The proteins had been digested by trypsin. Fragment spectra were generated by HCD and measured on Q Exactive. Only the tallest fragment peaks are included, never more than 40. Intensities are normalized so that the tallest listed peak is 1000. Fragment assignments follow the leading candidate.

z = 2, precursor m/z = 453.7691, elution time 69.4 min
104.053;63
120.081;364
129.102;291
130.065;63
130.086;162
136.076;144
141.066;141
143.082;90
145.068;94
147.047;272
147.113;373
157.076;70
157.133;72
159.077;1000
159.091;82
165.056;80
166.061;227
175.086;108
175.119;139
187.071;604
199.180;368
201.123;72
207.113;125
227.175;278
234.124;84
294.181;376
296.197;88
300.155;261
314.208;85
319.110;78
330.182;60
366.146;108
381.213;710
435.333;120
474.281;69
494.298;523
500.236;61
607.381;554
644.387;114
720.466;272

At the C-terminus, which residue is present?
The residue is lysine (K).

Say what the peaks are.
- 147.113: y_1
- 294.181: y_2
- 381.213: y_3
- 494.298: y_4
- 607.381: y_5
- 720.466: y_6
- 187.071: b_2
- 300.155: b_3
- 129.102: y_1-H2O
- 130.086: y_1-NH3
- 159.077: a_2
- 199.180: int. LL-CO
- 201.123: int. IS
- 227.175: int. LL
- 296.197: int. LIS-H2O
- 314.208: int. LIS
- 120.081: imm(F)

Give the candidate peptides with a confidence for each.
1. DALLISFK [0.99]

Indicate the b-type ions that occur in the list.
b2 and b3.